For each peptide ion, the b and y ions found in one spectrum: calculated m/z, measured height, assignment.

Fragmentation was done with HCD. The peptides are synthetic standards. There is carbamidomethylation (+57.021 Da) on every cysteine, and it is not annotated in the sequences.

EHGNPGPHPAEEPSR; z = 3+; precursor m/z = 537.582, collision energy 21
267.109 -> I=38 (b2)
268.117 -> I=2 (b5++)
324.130 -> I=4 (b3)
359.204 -> I=7 (y3)
393.193 -> I=31 (y7++)
413.683 -> I=22 (b8++)
438.173 -> I=7 (b4)
488.246 -> I=2 (y4)
510.249 -> I=4 (y9++)
538.760 -> I=4 (y10++)
562.249 -> I=2 (b11++)
587.286 -> I=67 (y11++)
617.289 -> I=4 (y5)
626.771 -> I=7 (b12++)
644.307 -> I=9 (y12++)
672.818 -> I=100 (y13++)
785.379 -> I=20 (y7)
826.359 -> I=4 (b8)

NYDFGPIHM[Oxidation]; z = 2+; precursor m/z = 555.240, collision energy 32
166.053 -> I=26 (y1)
257.128 -> I=4 (y4++)
278.114 -> I=67 (b2)
303.112 -> I=100 (y2)
359.173 -> I=3 (y6++)
393.140 -> I=41 (b3)
416.196 -> I=5 (y3)
513.249 -> I=53 (y4)
540.209 -> I=1 (b4)
570.270 -> I=95 (y5)
717.339 -> I=72 (y6)
832.366 -> I=94 (y7)
995.429 -> I=4 (y8)

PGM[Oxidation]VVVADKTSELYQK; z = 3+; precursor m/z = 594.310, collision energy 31
147.113 -> I=71 (y1)
155.081 -> I=45 (b2)
275.171 -> I=41 (y2)
302.117 -> I=94 (b3)
401.185 -> I=86 (b4)
434.724 -> I=6 (y7++)
438.235 -> I=35 (y3)
498.772 -> I=55 (y8++)
500.254 -> I=100 (b5)
507.768 -> I=12 (b10++)
551.319 -> I=31 (y4)
556.285 -> I=16 (y9++)
591.804 -> I=37 (y10++)
599.322 -> I=63 (b6)
615.805 -> I=16 (b12++)
641.338 -> I=45 (y11++)
670.359 -> I=24 (b7)
672.347 -> I=10 (b13++)
680.361 -> I=22 (y5)
690.872 -> I=49 (y12++)
740.406 -> I=39 (y13++)
753.879 -> I=4 (b14++)
767.393 -> I=67 (y6)
785.386 -> I=24 (b8)
813.924 -> I=24 (y14++)
817.908 -> I=4 (b15++)
842.435 -> I=63 (y15++)
868.441 -> I=98 (y7)
913.481 -> I=6 (b9)
996.536 -> I=14 (y8)
1111.563 -> I=18 (y9)
1182.600 -> I=22 (y10)
1230.604 -> I=4 (b12)
1281.668 -> I=10 (y11)
1380.737 -> I=4 (y12)

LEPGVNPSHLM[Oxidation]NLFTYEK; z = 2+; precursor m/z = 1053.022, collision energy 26
147.113 -> I=2 (y1)
243.134 -> I=3 (b2)
276.155 -> I=3 (y2)
439.219 -> I=5 (y3)
496.277 -> I=3 (b5)
540.266 -> I=6 (y4)
610.320 -> I=4 (b6)
687.335 -> I=4 (y5)
748.366 -> I=3 (y12++)
805.388 -> I=6 (y13++)
914.462 -> I=2 (y7)
915.448 -> I=1 (b16++)
931.463 -> I=2 (b9)
931.959 -> I=100 (y16++)
979.969 -> I=2 (b17++)
996.480 -> I=1 (y17++)
1061.497 -> I=1 (y8)
1174.581 -> I=3 (y9)
1311.640 -> I=2 (y10)
1398.672 -> I=2 (y11)
1495.725 -> I=12 (y12)
1565.778 -> I=2 (b14)
1609.768 -> I=5 (y13)
1862.911 -> I=1 (y16)